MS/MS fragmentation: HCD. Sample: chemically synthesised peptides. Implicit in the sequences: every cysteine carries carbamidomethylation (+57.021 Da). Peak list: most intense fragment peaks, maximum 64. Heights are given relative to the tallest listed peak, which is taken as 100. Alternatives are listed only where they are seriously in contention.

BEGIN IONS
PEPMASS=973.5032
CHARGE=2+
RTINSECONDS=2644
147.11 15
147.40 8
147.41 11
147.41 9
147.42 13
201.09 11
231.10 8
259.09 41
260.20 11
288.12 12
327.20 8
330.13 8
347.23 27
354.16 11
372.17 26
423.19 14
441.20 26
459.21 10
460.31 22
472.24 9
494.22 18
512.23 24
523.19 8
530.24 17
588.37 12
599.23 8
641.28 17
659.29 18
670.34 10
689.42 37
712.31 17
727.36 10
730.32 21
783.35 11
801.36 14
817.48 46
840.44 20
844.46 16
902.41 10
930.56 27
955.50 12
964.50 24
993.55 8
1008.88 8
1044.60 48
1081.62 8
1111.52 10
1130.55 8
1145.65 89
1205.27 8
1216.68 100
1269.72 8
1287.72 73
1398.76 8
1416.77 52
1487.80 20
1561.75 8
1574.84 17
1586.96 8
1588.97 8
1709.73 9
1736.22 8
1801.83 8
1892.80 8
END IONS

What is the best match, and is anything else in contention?
EELSAEAATNIQTQLSLK 0.99

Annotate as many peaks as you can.
147.11: y1
260.20: y2
347.23: y3
460.31: y4
588.37: y5
689.42: y6
817.48: y7
930.56: y8
1044.60: y9
1145.65: y10
1216.68: y11
1287.72: y12
1416.77: y13
1487.80: y14
1574.84: y15
844.46: y16 2+
259.09: b2
372.17: b3
459.21: b4
530.24: b5
659.29: b6
730.32: b7
801.36: b8
902.41: b9
1269.72: y12-H2O
1398.76: y13-H2O
354.16: b3-H2O
441.20: b4-H2O
512.23: b5-H2O
641.28: b6-H2O
712.31: b7-H2O
783.35: b8-H2O
1111.52: b11-H2O
231.10: a2
964.50: precursor-H2O 2+
201.09: AE internal
288.12: SAE internal

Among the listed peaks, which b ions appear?
b2, b3, b4, b5, b6, b7, b8 and b9.

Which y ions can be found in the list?
y1, y2, y3, y4, y5, y6, y7, y8, y9, y10, y11, y12, y13, y14, y15 and y16.